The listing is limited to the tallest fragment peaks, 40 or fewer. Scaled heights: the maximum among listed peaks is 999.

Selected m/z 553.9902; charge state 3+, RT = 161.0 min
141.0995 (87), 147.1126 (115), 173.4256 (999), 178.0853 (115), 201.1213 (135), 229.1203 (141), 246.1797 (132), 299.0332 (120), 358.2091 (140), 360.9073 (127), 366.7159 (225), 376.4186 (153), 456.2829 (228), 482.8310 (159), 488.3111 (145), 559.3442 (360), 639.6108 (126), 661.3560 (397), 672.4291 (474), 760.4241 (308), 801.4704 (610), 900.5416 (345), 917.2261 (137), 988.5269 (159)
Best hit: FVK[Carboxymethyl]DIVVEIAELVK, probability 0.70; else another sequence or form, probability 0.30
Labelled peaks: 147.1126 y1 | 246.1797 y2 | 488.3111 y4 | 559.3442 y5 | 672.4291 y6 | 801.4704 y7 | 900.5416 y8 | 661.3560 b5 | 760.4241 b6 | 988.5269 b8 | 201.1213 internal DI-CO | 229.1203 internal DI

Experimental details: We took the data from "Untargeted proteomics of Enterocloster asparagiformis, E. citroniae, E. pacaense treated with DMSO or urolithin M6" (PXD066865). Sample conditions: material: cell lysate; treatment: vehicle (DMSO); time: 4 h. Protease for the digest: trypsin. Spectra from Orbitrap Fusion.